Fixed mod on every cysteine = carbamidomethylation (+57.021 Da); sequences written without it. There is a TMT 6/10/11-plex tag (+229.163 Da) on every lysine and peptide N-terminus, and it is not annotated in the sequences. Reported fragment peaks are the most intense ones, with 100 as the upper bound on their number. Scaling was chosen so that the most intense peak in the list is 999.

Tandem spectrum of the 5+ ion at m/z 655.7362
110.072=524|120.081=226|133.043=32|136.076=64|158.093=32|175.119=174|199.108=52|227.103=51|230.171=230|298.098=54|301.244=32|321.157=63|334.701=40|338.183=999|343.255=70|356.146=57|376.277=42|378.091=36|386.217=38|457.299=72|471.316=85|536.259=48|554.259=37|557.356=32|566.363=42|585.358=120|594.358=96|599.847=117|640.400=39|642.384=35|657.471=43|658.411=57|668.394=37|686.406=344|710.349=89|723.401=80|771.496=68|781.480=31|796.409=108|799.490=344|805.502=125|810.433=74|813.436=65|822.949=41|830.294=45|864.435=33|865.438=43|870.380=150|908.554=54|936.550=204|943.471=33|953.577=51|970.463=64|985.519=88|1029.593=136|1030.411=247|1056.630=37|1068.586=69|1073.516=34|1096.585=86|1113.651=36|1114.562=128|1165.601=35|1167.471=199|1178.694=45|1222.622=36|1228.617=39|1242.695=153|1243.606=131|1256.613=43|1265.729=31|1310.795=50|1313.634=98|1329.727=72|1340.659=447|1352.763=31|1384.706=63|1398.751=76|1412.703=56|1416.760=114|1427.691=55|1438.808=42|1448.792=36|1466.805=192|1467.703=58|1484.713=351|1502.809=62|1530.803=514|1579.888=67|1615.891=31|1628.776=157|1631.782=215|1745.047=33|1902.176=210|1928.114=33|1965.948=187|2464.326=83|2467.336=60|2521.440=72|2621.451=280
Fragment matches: y1 +R = 175.119 | y3 +PN = 386.217 | y7 = 813.436 | y9 +AT = 985.519 | y10 +E = 1114.562 | y11 +E = 1243.606 | y12 +P = 1340.659 | y13 +S = 1427.691 | y14 +G = 1484.713 | y15 +F = 1631.782 | b3 +AM[+15.9949]K = 805.502 | b6 +PPG = 1056.630 | b7 +G = 1113.651 | b8 +E = 1242.695 | b9 +S = 1329.727 | b10 +S = 1416.760 | b11 +N = 1530.803 | y1-NH3 = 158.093 | y7-NH3 = 796.409 | b8-CH4SO = 1178.694 | b9-CH4SO = 1265.729 | b10-CH4SO = 1352.763 | b10-H2O = 1398.751 | b11-CH4SO = 1466.805 | b12-CH4SO = 1579.888 | b20-H2O++ = 1222.622 | a11 = 1502.809 | internal PEE = 356.146 | immonium F = 120.081 | intact tag = 230.171
Possible sequences: {"AM[+15.9949]KPPGGESSNLFGSPEEATPSSRPNR": "firm, 99%"}
Modified residues: oxidation on M2
Chemical formula: C133[13C]8H226N38[15N]2O47S
Calculated monoisotopic mass: 3273.6454 Da
Mass error: -0.2 ppm
Matched intensity: 36%

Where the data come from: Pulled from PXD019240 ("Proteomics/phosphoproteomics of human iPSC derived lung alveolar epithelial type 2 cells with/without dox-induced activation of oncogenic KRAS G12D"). Source organism: Homo sapiens. Sample conditions: strain: iPSC line with NKX2-1 GFP and SFTPC tdTomato reporters; material: iPSC-derived alveolar epithelial type 2 cells; genotype: doxycycline-inducible KRAS G12D in AAVS1; extract: whole proteome; tmt mix: doxycycline vs vehicle. For digestion, trypsin was used. Instrument = Q Exactive HF-X. Note that fragments of known charge are reported as if singly charged.